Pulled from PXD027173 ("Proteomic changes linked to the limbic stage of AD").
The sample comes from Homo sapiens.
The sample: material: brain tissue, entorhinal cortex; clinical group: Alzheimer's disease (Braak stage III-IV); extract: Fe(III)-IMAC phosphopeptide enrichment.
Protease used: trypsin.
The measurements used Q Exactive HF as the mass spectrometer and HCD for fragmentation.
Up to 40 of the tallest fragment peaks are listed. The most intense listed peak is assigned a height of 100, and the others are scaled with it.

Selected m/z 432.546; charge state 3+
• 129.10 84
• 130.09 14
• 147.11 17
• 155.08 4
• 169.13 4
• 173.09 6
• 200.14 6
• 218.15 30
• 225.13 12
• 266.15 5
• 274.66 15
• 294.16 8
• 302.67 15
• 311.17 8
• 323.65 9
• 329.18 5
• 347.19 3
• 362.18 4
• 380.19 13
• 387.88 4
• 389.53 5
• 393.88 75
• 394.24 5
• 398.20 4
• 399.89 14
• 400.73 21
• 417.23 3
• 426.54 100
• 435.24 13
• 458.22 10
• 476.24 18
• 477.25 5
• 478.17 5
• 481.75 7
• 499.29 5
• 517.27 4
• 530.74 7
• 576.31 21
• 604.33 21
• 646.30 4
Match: EAKS[Phospho]PVKEEAK (99%)
Modified residues: phosphorylation on S4
Formula: C52H91N14O22P
Monoisotopic mass: 1294.6170 Da
From protein: Neurofilament heavy polypeptide (NEFH, P12036)
Precursor neutral mass: 1294.616 Da
Order not shown by the fragments: A2-K3, P5-V6
Ion assignments: 426.54 -> parent-H2O 3+ | 129.10 -> y1-H2O | 218.15 -> y2 | 604.33 -> y5 | 400.73 -> y7 2+ | 476.24 -> y4 | 147.11 -> y1 | 302.67 -> y5 2+ | 399.89 -> parent-H3PO4 3+ | 130.09 -> y1-NH3 | 435.24 -> y8-H3PO4 2+ | 458.22 -> y4-H2O | 294.16 -> y5-NH3 2+ | 311.17 -> b3-H2O | 530.74 -> b9-H2O 2+ | 200.14 -> y2-H2O | 173.09 -> a2 | 499.29 -> y9-H3PO4 2+ | 389.53 -> y10 3+ | 329.18 -> b3 | 478.17 -> b4-H2O | 398.20 -> b4-H3PO4 | 347.19 -> y3